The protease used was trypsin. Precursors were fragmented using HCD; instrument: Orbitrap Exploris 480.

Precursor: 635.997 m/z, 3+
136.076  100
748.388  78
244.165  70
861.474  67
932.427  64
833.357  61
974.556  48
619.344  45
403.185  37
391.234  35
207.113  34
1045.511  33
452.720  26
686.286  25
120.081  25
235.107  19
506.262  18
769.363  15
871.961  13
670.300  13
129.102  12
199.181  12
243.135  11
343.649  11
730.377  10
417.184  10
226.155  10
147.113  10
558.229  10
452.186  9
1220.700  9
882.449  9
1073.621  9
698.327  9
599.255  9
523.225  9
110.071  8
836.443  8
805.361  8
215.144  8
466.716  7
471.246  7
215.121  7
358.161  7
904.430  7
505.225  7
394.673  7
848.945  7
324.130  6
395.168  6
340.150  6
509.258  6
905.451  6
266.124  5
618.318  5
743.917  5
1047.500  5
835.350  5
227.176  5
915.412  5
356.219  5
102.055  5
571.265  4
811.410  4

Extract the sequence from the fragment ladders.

The 3+ precursor at m/z 635.997 corresponds to a neutral mass of 1904.969 Da.

y ions: C-terminus first, starting mass water plus a proton (19.018):
y1 147.113: +128.095 = K
y2 244.165: +97.052 = P
y3 391.234: +147.069 = F
y4 506.262: +115.028 = D
y5 619.344: +113.082 = L/I
y6 748.388: +129.044 = E
y7 861.474: +113.086 = L/I
y8 974.556: +113.082 = L/I
y9 1073.621: +99.065 = V
y10 1220.700: +147.079 = F
From: last y ion; to: whole peptide (MH+); difference: 685.28 = a stretch that the mass alone does not identify

b ladder from the N-terminus, baseline proton = 1.007:
b2 235.107: +234.100 = a mass that would fit A + Y, or F + S, or H + P
b? 558.229: +323.122 = a mass that would fit H + W
b? 686.286: +128.057 = Q
b? 833.357: +147.071 = F
b? 932.427: +99.070 = V
b? 1045.511: +113.084 = L/I

Result: <234.100><323.122>QFVLLELDFPK, incomplete where a mass is shown. Read L as L or I.

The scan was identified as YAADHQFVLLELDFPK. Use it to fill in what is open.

- YA: calculated 234.100, observed 234.100
- ADH: calculated 323.123, observed 323.122
Total: 1904.967 Da calculated, 1904.969 Da from the precursor.

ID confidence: 0.99
Peak annotations:
136.076,immonium Y
748.388,y6+
244.165,y2+
861.474,y7+
932.427,b8+
833.357,b7+
974.556,y8+
619.344,y5+
391.234,y3+
207.113,a2+
1045.511,b9+
686.286,b6+
120.081,immonium F
235.107,b2+
506.262,y4+
871.961,y15++
129.102,y1-H2O+
199.181,int. LL-CO
243.135,int. LE
343.649,b6++
730.377,y6-H2O+
417.184,b7++
226.155,y2-H2O+
147.113,y1+
558.229,b5+
452.186,int. ADHQ
1220.700,y10+
1073.621,y9+
110.071,immonium H
836.443,y14++
805.361,a7+
466.716,b8++
471.246,int. LELD
358.161,int. ELD
904.430,a8+
324.130,int. ADH
395.168,int. AADH
340.150,int. ELD-H2O
266.124,int. HQ
227.176,int. LL
356.219,int. LLE
102.055,immonium E